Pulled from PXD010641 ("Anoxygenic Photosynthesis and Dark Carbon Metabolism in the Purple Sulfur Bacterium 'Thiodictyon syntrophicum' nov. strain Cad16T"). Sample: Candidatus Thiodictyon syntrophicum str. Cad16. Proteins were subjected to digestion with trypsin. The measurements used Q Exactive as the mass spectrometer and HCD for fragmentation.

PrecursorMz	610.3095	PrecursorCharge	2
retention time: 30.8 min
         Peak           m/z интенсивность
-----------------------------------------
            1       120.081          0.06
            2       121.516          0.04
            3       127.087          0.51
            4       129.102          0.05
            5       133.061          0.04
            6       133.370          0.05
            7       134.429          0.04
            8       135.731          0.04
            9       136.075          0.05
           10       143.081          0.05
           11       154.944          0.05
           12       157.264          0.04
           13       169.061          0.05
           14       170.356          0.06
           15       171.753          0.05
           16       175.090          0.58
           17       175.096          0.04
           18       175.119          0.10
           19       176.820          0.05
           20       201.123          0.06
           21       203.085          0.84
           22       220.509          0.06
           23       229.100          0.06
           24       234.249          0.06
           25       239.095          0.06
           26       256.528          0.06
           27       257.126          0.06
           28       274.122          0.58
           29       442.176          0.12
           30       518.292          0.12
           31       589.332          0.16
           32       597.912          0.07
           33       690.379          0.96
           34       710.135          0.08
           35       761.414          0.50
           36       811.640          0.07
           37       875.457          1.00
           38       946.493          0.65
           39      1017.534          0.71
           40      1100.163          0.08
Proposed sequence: AMAANATATLER, probability 0.99
Modified residues: none
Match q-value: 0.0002
Observed mass: 1218.604 Da
Interpreted peaks: 175.12 = y1 | 518.29 = y4 | 589.33 = y5 | 690.38 = y6 | 761.41 = y7 | 875.46 = y8 | 946.49 = y9 | 1017.53 = y10 | 203.09 = b2 | 274.12 = b3 | 442.18 = b5-NH3 | 175.09 = a2 | 143.08 = internal AA | 257.13 = internal AAN